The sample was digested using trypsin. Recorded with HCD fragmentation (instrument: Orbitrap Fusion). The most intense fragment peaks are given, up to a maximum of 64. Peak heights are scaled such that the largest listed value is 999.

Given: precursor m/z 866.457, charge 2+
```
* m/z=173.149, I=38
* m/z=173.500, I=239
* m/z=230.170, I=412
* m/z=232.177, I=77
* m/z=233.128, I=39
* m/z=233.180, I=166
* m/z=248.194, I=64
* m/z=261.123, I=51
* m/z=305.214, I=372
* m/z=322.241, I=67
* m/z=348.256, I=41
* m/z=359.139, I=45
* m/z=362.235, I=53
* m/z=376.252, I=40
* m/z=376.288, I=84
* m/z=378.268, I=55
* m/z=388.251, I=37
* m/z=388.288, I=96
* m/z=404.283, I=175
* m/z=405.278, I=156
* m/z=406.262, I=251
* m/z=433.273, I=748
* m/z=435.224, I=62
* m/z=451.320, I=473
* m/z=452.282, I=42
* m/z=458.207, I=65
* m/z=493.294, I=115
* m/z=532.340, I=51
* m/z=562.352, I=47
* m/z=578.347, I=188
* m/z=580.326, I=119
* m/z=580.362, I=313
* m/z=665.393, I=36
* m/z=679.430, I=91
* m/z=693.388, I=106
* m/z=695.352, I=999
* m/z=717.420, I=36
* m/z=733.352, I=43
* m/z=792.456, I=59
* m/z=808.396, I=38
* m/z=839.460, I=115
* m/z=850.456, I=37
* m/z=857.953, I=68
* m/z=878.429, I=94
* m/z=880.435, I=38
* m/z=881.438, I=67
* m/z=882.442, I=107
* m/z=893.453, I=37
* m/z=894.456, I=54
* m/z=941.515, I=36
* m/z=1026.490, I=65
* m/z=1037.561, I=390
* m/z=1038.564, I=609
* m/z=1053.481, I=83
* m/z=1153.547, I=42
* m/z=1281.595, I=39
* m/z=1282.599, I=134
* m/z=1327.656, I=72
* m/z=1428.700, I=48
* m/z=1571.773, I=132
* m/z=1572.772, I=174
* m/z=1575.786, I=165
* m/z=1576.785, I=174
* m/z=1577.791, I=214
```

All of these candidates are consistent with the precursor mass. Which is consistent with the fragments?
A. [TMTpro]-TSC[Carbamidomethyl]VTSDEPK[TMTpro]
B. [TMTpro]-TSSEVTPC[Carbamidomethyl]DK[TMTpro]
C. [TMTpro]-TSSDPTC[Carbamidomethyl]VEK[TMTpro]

C, i.e. [TMTpro]-TSSDPTC[Carbamidomethyl]VEK[TMTpro]. b and y ions matched: 5 for A, 5 for B and 12 for C.

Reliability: 99%
Ion assignments: 305.214 is cleaved tag; 359.139 is int PTC[Carbamidomethyl]; 378.268 is a1; 406.262 is b1; 451.320 is y1; 458.207 is int PTC[Carbamidomethyl]V; 493.294 is b2; 562.352 is y2-H2O; 580.326 is b3; 580.362 is y2; 679.430 is y3; 695.352 is b4; 839.460 is y4; 893.453 is b6; 1037.561 is y6; 1053.481 is b7; 1281.595 is b9